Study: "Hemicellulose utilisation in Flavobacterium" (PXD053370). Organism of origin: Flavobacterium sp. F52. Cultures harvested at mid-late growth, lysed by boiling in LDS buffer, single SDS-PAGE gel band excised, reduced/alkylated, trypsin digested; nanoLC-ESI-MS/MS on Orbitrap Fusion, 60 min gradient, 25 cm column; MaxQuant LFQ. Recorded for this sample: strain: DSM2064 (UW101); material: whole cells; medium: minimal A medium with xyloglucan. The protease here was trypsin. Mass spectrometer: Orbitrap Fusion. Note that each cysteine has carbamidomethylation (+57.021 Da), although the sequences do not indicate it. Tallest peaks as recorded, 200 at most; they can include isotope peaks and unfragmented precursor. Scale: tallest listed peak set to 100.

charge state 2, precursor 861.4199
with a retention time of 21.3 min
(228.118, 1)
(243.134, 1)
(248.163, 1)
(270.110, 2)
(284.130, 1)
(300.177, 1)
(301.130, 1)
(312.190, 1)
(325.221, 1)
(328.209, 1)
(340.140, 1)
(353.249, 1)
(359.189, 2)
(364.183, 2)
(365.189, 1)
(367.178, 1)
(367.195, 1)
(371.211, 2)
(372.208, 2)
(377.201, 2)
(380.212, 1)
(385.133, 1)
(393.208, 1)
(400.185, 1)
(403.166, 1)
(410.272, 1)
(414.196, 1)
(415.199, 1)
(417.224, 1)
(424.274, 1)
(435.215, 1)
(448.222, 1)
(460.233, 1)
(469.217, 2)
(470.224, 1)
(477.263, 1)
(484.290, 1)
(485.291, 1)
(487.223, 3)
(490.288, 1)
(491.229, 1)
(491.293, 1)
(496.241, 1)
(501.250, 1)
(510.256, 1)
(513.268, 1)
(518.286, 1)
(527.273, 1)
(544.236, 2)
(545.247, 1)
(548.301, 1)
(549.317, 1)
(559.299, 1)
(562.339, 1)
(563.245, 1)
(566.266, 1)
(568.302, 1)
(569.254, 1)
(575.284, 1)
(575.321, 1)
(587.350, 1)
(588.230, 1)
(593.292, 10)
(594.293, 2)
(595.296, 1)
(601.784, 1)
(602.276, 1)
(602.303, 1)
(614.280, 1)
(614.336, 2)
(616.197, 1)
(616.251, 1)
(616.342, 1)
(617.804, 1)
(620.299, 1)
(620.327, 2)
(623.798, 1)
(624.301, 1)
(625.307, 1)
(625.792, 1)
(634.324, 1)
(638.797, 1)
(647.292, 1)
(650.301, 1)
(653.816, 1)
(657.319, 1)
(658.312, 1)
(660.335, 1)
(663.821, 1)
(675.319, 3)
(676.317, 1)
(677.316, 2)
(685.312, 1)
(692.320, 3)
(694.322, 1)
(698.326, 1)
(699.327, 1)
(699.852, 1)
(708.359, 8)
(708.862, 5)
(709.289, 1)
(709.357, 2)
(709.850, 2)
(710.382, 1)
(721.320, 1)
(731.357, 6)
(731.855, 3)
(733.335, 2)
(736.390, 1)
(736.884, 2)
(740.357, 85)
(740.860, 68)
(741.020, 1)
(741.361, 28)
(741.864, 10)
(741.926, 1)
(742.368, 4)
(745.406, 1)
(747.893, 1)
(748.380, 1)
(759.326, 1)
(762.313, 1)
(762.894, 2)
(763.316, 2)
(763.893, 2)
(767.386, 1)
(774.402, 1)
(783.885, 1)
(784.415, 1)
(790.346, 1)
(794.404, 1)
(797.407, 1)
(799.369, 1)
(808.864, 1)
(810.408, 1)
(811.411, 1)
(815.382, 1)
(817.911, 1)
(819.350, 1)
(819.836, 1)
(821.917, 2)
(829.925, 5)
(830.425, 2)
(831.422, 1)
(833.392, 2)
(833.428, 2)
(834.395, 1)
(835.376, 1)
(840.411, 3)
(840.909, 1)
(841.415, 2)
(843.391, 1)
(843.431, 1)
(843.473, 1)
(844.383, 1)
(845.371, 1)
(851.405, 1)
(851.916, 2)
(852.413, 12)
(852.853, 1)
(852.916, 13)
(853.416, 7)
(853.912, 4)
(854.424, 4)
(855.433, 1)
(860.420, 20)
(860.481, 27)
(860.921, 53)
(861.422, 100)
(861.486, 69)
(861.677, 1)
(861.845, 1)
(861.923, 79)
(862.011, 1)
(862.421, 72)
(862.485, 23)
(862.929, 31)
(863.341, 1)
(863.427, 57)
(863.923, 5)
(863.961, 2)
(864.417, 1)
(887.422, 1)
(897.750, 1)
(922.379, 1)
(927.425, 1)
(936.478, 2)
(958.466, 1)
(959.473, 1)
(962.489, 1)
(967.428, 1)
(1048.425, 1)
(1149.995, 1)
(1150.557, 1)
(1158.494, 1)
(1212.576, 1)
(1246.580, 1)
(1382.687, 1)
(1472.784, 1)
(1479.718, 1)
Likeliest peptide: EIPGIM[Oxidation]EGTGKPEYGK
ID confidence: moderate, 80%
Neutral mass: 1720.825 Da
Explained peaks:
861.422  p++
740.357  y14++
740.860  y14++ M+1
741.361  y14++ M+2
852.916  p-H2O++ M+1
852.413  p-H2O++
593.292  y5
741.864  y14++ M+3
708.359  y14-CH4SO++
853.416  p-H2O++ M+2
731.357  y14-H2O++
708.862  y14-CH4SO++ M+1
853.912  p-H2O++ M+3
731.855  y14-H2O++ M+1
594.293  y5 M+1
936.478  y9
843.391  b8
415.199  internal-PGIM[Oxidation]
243.134  b2
367.195  y3
460.233  y9-NH3++
595.296  y5 M+2
312.190  a3
1479.718  y14
496.241  y4
575.284  y5-H2O